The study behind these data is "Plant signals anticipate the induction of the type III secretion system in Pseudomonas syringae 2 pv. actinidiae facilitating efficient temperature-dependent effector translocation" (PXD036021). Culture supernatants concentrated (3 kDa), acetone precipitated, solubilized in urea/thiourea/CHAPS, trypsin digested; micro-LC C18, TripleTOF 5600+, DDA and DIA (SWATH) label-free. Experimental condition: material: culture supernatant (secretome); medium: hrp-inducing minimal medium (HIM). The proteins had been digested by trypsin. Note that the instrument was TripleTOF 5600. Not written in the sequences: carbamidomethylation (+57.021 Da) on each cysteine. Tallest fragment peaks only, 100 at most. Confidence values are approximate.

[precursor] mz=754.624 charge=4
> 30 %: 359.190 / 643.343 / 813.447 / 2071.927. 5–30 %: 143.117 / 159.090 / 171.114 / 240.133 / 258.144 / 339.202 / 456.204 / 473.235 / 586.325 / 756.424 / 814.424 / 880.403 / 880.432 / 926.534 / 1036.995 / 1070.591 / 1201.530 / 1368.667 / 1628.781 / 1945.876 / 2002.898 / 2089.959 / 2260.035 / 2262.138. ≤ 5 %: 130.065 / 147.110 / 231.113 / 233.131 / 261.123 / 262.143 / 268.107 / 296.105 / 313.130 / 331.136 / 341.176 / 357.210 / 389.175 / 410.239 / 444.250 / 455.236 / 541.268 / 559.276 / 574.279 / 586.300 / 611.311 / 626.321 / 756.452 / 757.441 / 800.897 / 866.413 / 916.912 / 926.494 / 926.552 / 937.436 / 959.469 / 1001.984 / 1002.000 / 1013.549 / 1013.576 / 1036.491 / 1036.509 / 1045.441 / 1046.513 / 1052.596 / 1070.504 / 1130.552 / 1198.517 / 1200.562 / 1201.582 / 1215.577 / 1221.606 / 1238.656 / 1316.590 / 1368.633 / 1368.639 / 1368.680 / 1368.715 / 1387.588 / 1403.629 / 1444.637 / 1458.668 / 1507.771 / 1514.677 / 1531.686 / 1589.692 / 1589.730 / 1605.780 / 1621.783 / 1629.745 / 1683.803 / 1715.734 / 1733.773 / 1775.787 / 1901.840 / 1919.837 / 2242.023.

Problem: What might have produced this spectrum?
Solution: AVSVSDPDNKHAFPYMWGSIGIGINPDK
Estimated probability: 99%

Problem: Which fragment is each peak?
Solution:
- a2, 143.12
- y1, 147.11
- immonium W, 159.09
- b2, 171.11
- int. PY-28, 233.13
- b3-18, 240.13
- b3, 258.14
- int. PY, 261.12
- y2, 262.14
- b4-18, 339.20
- y3-18, 341.18
- b4, 357.21
- y3, 359.19
- b5, 444.25
- y4-17, 456.20
- y4, 473.24
- b6-18, 541.27
- b6, 559.28
- y5, 586.33
- y6-17, 626.32
- y6, 643.34
- y7, 756.42
- y8, 813.45
- b16^2, 880.40
- y9, 926.53
- y18^2, 1002.00
- y10, 1013.58
- b19-18^2, 1036.49
- b19-18^2 13C, 1037.00
- y11, 1070.59
- b23^2, 1215.58
- b12, 1221.61
- y12-18, 1238.66
- b13, 1368.67
- b15, 1628.78
- b17, 1945.88
- b18, 2002.90
- b19-18, 2071.93
- b19, 2089.96
- b21-18, 2242.02
- b21, 2260.04

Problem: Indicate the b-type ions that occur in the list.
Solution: b2, b3, b4, b5, b6, b12, b13, b15, b16, b17, b18, b19, b21 and b23.

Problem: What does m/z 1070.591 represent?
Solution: The signal at m/z 1070.591 corresponds to y11, namely the last 11 residues (GSIGIGINPDK), charge 1+.

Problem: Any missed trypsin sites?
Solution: It contains 1, located after K10.

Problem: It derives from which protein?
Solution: Putrescine transport system substrate-binding protein (SAMN05444065_11218, A0AB38BWT3), residues 115 to 142 (shared; other genes: 5).